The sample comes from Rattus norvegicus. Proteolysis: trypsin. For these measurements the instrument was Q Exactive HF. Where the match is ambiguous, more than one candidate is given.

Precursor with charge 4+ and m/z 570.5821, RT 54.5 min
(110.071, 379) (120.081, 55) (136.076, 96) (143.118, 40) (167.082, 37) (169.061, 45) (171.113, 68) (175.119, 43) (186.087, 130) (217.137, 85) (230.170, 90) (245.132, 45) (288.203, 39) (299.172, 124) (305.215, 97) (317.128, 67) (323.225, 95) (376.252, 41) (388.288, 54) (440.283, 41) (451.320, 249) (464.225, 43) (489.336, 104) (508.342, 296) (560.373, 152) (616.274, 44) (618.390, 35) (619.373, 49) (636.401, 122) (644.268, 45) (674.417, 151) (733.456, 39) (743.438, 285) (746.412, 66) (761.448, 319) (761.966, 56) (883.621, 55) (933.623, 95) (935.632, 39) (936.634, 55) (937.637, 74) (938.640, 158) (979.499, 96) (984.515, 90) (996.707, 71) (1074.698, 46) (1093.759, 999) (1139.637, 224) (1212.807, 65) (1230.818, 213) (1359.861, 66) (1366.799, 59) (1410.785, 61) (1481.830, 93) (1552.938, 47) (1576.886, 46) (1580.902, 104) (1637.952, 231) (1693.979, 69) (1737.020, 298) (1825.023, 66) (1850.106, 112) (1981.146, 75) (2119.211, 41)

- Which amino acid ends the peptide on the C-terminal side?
  K, that is, lysine.

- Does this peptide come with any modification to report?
  Yes. Modification entry: a TMTpro tag on K13 and a TMTpro tag on K14.

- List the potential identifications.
  LGQMIVDYEHPLK(+304.21)K(+304.21) 99%

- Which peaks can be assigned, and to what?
  110.071,imm H
136.076,imm Y
143.118,a2
171.113,b2
186.087,internal-GQ
217.137,internal-MI-28
245.132,internal-MI
299.172,b3
305.215,whole tag
317.128,internal-GQM
451.320,y1
761.966,y7(2+)
883.621,y2
996.707,y3
1093.759,y4
1230.818,y5
1359.861,y6
1637.952,y8
1737.020,y9
1850.106,y10
1981.146,y11

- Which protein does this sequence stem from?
  Nck-associated protein 1 (Nckap1, P55161), residues 178 to 191.